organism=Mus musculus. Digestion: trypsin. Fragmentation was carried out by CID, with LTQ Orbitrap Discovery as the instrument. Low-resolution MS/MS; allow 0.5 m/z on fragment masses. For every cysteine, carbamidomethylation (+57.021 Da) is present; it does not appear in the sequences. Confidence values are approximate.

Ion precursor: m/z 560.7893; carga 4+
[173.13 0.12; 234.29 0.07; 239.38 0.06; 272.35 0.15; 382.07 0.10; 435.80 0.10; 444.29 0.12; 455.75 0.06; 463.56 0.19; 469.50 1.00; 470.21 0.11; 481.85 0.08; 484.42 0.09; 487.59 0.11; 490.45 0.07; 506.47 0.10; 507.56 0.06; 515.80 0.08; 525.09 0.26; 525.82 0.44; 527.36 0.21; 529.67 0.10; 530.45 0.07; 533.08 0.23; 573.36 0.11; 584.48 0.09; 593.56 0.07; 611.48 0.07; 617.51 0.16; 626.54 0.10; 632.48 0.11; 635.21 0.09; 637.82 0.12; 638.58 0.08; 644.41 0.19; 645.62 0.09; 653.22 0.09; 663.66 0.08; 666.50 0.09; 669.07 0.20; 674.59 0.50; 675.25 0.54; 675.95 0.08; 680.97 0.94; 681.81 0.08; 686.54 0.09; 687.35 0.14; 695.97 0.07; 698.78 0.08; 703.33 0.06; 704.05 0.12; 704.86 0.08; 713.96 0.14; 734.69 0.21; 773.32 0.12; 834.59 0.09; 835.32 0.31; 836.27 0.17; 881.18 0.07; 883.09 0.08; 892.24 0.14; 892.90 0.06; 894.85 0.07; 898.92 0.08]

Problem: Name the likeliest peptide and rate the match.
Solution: TVEKDFDTHKEHEVTPISK
Probability: 99%

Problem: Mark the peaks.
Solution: 173.13 a2, 234.29 y2, 435.80 y11+++, 444.29 y4, 455.75 y8++, 469.50 y12+++, 573.36 b5, 584.48 y10++, 637.82 y16+++, 644.41 y6, 653.22 y11++, 680.97 y17+++, 713.96 y18+++, 734.69 b12++, 773.32 y7, 834.59 y14++, 835.32 b7, 836.27 b7 isotope, 892.24 y15++, 898.92 b15++

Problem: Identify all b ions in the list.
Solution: b5, b7, b12 and b15.

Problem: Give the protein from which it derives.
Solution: Fibronectin type III and SPRY domain-containing protein 2 (Fsd2, Q8BZ52), residues 156 to 174.

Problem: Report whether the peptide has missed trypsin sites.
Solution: 2; cleavage was missed after K4 and K10.

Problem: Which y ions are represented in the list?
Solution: y2, y4, y6, y7, y8, y10, y11, y12, y14, y15, y16, y17 and y18.